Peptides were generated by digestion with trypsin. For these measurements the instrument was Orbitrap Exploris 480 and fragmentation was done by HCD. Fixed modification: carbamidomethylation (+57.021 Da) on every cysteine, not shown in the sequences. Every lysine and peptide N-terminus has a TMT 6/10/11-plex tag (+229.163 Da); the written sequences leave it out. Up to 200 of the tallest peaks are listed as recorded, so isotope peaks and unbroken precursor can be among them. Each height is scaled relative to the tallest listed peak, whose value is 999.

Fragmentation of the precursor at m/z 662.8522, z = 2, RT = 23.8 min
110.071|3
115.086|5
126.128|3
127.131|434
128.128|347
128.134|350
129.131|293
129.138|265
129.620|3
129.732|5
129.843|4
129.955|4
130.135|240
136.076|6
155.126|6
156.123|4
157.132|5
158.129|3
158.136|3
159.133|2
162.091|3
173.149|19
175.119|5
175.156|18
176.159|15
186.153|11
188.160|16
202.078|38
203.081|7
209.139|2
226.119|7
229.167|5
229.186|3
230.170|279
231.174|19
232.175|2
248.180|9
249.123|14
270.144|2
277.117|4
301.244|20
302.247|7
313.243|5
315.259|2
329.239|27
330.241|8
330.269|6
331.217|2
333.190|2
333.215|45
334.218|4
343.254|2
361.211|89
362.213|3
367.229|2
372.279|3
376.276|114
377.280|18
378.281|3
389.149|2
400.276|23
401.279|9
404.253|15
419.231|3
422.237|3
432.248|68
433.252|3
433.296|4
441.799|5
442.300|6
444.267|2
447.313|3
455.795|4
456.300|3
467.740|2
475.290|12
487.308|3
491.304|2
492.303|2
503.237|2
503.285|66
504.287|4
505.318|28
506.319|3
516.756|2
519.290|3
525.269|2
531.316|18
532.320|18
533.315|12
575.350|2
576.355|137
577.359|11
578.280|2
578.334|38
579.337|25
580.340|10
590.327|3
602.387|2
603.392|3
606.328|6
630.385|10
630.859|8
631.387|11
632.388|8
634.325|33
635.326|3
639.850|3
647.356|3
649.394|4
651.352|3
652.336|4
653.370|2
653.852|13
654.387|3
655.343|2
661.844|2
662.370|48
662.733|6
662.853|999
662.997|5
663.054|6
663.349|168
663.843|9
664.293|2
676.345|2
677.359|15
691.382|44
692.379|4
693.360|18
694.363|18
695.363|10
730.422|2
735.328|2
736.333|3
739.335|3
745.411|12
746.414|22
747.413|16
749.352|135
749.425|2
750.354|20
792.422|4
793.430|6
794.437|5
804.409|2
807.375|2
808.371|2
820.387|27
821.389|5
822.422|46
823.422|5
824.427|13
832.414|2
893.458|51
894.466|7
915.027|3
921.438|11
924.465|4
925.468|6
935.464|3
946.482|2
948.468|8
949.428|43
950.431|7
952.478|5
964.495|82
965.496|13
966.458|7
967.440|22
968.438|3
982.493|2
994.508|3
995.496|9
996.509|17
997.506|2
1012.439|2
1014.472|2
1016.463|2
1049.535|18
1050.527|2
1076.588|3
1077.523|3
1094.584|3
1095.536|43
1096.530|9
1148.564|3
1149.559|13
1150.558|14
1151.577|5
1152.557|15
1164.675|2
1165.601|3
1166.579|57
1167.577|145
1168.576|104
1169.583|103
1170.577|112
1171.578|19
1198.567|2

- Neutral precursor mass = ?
  Computed: 1323.690 Da. Method: (m/z − 1.00728) × 2.

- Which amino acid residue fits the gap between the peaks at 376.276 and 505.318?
  Spacing 129.042 -> glutamate (E), residue mass 129.043.

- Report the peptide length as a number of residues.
  Number of residues: 8.

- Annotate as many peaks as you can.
  376.276 y1 +K, 505.318 y2 +E, 576.355 y3 +A, 691.382 y4 +D, 822.422 y5 +M, 893.458 y6 +A, 964.495 y7 +A, 361.211 b1 +M, 432.248 b2 +A, 503.285 b3 +A, 634.325 b4 +M, 749.352 b5 +D, 820.387 b6 +A, 949.428 b7 +E, 487.308 y2-H2O, 804.409 y5-H2O, 946.482 y7-H2O, 333.215 a1, 404.253 a2, 475.290 a3, 606.328 a4, 921.438 a7, 653.852 precursor-H2O^2, 662.853 precursor^2, 389.149 internal-AAMD, 230.170 tag ion, 126.128 tag reporter, 127.131 tag reporter, 128.128 tag reporter, 128.134 tag reporter, 129.131 tag reporter, 129.138 tag reporter, 130.135 tag reporter, 231.174 tag ion M+1, 232.175 tag ion M+2, 334.218 a1 M+1, 362.213 b1 M+1, 377.280 y1 M+1, 378.281 y1 M+2, 433.252 b2 M+1, 504.287 b3 M+1, 506.319 y2 M+1, 577.359 y3 M+1, 635.326 b4 M+1, 663.349 precursor^2 M+1, 692.379 y4 M+1, 750.354 b5 M+1, 821.389 b6 M+1, 823.422 y5 M+1, 894.466 y6 M+1, 950.431 b7 M+1, 965.496 y7 M+1

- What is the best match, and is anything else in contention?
  MAAMDAEK
Match probability: 0.99
Close rivals: -

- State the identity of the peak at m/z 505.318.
  m/z 505.318, ion y2, the last 2 residues (EK), charge 1+.

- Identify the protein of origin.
  Thioredoxin reductase (trxB, A0A411DKR9, Chryseobacterium indologenes), residues 300 to 307 (not unique: other genes encoding it, 2).

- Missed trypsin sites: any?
  Missed sites: 0.

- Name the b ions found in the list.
  b1, b2, b3, b4, b5, b6 and b7.